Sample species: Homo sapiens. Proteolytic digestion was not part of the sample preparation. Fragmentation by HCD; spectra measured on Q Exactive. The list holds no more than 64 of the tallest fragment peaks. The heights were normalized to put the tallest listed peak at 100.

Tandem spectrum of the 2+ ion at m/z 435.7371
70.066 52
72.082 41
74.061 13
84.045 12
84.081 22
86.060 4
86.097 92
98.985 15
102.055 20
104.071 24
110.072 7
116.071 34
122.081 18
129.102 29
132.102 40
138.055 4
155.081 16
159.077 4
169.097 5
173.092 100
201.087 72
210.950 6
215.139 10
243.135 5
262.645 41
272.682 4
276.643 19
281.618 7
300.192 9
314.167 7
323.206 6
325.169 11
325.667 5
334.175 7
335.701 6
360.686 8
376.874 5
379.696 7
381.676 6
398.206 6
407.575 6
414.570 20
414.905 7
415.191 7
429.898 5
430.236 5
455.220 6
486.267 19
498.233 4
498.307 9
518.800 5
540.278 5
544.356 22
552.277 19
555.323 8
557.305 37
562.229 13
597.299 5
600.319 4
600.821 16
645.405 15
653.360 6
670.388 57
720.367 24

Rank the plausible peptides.
AELAKGQGP [confident]

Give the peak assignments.
116.07 = y1, 173.09 = y2, 486.27 = y5, 557.31 = y6, 670.39 = y7, 335.70 = y7²⁺, 201.09 = b2, 155.08 = y2-H2O, 540.28 = y6-NH3, 653.36 = y7-NH3, 215.14 = internal EL-CO, 243.14 = internal EL, 70.07 = imm(P), 84.05 = imm(E-H2O), 84.08 = imm(K-NH3), 86.10 = imm(L/I), 102.06 = imm(E)
Probable second peptide in the scan: REEM[+15.9949]VTGAKRL [z=3] - 132.10 = y1, 415.19 = b3, 544.36 = y5, 562.23 = b4, 645.41 = y6